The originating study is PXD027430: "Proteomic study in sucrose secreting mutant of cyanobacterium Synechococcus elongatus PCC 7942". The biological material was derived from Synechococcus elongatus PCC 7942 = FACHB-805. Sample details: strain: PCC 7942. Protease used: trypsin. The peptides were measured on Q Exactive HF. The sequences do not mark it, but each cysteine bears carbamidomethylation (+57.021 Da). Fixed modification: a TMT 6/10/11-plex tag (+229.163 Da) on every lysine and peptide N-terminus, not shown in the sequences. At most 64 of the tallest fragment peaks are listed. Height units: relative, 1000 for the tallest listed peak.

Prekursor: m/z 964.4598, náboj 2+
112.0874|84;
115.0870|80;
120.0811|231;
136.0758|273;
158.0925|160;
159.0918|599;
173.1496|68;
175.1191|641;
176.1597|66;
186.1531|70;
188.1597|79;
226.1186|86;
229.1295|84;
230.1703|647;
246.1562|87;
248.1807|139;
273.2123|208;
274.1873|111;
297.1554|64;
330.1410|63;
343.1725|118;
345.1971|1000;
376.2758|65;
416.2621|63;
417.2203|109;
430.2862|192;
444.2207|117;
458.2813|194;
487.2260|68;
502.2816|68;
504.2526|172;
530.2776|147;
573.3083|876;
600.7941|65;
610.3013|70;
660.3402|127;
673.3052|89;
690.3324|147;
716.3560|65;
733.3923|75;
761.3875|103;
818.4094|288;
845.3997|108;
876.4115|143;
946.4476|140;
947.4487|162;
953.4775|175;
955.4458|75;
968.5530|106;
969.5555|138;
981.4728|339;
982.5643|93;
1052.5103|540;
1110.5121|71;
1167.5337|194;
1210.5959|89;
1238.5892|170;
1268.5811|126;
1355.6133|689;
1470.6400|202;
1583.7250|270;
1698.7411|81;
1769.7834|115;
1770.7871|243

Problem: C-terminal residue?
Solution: R, arginine.

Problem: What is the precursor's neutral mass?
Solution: 1926.905 Da; that is (m/z − 1.00728) times 2.

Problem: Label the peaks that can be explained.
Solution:
Imm-R-NH3	112.0874
Imm-Y	136.0758
y1-NH3	158.0925
Imm-W	159.0918
y1	175.1191
y2-NH3	229.1295
whole tag	230.1703
y2	246.1562
int. SGNA	330.1410
y3-NH3	343.1725
b1	345.1971
y4	417.2203
a2	430.2862
b2	458.2813
y5-NH3	487.2260
y5	504.2526
b3	573.3083
b4	660.3402
y6-NH3	673.3052
y6	690.3324
a5	733.3923
b5	761.3875
b6	818.4094
y7	876.4115
y8	947.4487
a7	953.4775
b7	981.4728
b8	1052.5103
y9	1110.5121
y10	1167.5337
a9	1210.5959
b9	1238.5892
y11	1268.5811
y12	1355.6133
y13	1470.6400
y14	1583.7250

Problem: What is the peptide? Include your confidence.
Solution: DIDSTGYAWWSGNAR
ID confidence: confident